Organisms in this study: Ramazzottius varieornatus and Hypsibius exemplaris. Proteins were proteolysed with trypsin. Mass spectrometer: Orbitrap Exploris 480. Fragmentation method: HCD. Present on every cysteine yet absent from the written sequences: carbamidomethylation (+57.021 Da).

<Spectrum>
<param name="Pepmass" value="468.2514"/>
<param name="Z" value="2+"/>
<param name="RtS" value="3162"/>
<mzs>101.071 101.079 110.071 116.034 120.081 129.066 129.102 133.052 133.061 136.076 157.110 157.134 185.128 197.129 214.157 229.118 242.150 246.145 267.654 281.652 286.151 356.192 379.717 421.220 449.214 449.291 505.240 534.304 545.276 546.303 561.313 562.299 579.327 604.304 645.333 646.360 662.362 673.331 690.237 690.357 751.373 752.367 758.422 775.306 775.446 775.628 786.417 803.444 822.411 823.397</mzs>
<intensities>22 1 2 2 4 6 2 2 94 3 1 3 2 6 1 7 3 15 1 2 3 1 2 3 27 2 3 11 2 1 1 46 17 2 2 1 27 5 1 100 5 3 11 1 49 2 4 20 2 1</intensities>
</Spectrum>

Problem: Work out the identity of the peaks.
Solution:
690.357  b5+
133.061  y1+
775.446  a6+
562.299  b4+
662.362  a5+
449.214  b3+
101.071  imm Q
803.444  b6+
246.145  y2+
534.304  a4+
229.118  y2-NH3+
673.331  b5-NH3+
786.417  b6-NH3+
136.076  imm Y
286.151  b2+
421.220  a3+
242.150  internal LQ
281.652  b4++
116.034  y1-NH3+
545.276  b4-NH3+
214.157  internal LQ-CO
356.192  y3-H2O+

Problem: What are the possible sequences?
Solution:
- REYLQIN - 0.98